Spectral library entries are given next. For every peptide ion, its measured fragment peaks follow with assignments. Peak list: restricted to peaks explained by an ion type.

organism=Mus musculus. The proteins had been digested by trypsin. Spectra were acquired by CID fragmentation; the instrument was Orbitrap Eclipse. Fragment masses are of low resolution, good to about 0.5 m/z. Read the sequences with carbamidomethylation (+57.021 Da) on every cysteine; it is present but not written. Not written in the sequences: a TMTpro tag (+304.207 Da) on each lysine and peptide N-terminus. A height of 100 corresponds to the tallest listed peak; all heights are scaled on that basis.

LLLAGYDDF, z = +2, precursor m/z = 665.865
1. peak 281.1 / 14.1 y2
2. peak 396.2 / 23.4 y3
3. peak 418.3 / 11.2 b1
4. peak 531.5 / 35.8 b2
5. peak 559.3 / 10.2 y4
6. peak 616.3 / 62.6 y5
7. peak 644.5 / 100.0 b3
8. peak 657.0 / 18.4 precursor-H2O^2
9. peak 687.4 / 54.3 y6
10. peak 715.5 / 95.9 b4
11. peak 772.6 / 53.4 b5
12. peak 800.5 / 26.1 y7
13. peak 801.6 / 4.5 y7 M+1
14. peak 913.5 / 9.8 y8
15. peak 935.6 / 95.8 b6
16. peak 1050.7 / 39.8 b7
17. peak 1165.6 / 33.6 b8
ID confidence: confident